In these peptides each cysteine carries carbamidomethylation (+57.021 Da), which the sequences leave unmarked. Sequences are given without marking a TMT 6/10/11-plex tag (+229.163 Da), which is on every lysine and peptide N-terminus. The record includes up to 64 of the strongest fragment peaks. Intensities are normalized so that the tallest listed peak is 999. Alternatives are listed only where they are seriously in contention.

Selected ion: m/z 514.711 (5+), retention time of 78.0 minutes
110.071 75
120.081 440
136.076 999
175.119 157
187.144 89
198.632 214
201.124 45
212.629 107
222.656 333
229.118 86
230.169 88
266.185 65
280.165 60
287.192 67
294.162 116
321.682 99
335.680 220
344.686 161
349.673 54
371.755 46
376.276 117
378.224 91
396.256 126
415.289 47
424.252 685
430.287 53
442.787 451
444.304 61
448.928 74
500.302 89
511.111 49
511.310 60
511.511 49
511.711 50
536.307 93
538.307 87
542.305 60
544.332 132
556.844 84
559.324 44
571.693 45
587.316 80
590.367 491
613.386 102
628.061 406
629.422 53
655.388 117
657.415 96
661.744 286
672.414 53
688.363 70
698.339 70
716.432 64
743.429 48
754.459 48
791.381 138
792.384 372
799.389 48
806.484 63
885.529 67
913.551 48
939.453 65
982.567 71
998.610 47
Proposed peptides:
1. GHYTIGKEIIDLVLDRIR (0.99)
Monoisotopic mass: 2568.5157 Da; Bond coverage: 12 of 17; Neutral mass: 2568.519 Da; Residues whose order the peaks leave open: G6-E8, L12-V13, L14-D15, R16-I17
What each peak is: 110.071 Imm-H, 136.076 Imm-Y, 175.119 y1, 201.124 int ID-CO, 212.629 b2^2, 222.656 y3^2, 229.118 int ID, 230.169 intact tag, 287.192 b1, 294.162 b3^2, 335.680 b4-H2O^2, 344.686 b4^2, 396.256 a2, 415.289 int GK, 424.252 b2, 442.787 y7^2, 444.304 y3, 448.928 b8^3, 500.302 y8^2, 511.111 precursor-H2O^5, 511.310 precursor-NH3^5, 511.511 precursor-NH3^5 M+1, 511.711 precursor-NH3^5 M+2, 542.305 y4-NH3, 544.332 int GKE, 556.844 y9^2, 587.316 b3, 590.367 y13^3, 613.386 y10^2, 628.061 y14^3, 629.422 int TIGK, 655.388 y5-NH3, 657.415 int IGKE, 661.744 y15^3, 672.414 y5, 688.363 b4, 754.459 y6-NH3, 982.567 y8-NH3

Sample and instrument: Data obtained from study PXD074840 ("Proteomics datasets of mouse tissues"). Sample: Mus musculus. Sample details: strain: C57BL/6N; sex: male and female mixed in TMT set. The proteins had been digested by trypsin. Instrument: Orbitrap Exploris 240 (fragmentation by HCD).